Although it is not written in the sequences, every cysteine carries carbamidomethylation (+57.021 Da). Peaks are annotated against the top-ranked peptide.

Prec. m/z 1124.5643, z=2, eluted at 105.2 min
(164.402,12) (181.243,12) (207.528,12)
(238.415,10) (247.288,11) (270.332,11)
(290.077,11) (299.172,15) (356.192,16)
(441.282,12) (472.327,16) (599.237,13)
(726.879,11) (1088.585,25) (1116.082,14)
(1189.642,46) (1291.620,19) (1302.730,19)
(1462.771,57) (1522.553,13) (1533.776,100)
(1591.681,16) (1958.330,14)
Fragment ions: [(472.327, "y4"), (599.237, "b6-NH3"), (1088.585, "y10"), (1189.642, "y11"), (1302.730, "y12"), (1462.771, "y13"), (1533.776, "y14")]
Candidates:
1) ESVENGVACLTSLDTAEAILR - highly likely
Modified residues: only the fixed ones | Molecular formula: C93H158N26O36S | Calculated mass: 2247.1053 Da | Intensity explained: 57% | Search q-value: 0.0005 | Source protein: Carbamoyl phosphate synthase pyrimidine-specific large chain (pyrAB, P25994) | Protein positions: 1026-1046 | Species: Bacillus subtilis

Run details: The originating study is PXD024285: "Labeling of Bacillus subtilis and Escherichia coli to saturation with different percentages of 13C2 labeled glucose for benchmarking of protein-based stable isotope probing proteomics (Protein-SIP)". The study's record names Escherichia coli and Bacillus subtilis subsp. subtilis 6051-HGW. Conditions of this sample: strain: ATCC 6051; material: cells; medium: Bacillus minimal medium with glucose; treatment: glucose-2-13C labeling; dose: 0% 13C2 glucose (natural abundance). The peptides come from proteins digested with trypsin. Tandem mass spectra were obtained on Q Exactive Plus by means of HCD fragmentation.